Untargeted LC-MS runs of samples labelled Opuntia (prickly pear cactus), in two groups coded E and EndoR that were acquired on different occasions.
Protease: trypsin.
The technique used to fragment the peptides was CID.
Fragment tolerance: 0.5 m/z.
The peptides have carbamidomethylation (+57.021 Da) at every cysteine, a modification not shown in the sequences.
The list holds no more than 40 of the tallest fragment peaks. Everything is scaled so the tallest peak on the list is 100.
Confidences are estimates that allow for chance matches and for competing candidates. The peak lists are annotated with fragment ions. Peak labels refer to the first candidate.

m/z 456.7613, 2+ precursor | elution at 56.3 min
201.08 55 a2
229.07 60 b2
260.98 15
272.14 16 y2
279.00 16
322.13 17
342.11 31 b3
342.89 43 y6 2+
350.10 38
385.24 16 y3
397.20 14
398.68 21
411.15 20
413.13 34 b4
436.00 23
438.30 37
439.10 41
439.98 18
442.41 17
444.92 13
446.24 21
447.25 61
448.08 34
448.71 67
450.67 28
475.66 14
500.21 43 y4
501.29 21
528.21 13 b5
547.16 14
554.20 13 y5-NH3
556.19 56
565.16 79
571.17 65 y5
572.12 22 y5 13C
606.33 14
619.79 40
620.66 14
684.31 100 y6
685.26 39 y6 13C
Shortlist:
  DILADLPR (confident)
Modified residues: none
Molecular formula: C40H69N11O13
Calculated monoisotopic mass: 911.5076 Da
Bonds covered: 5 of 7
Measured neutral mass: 911.508 Da
Order not shown by the fragments: D1-I2, P7-R8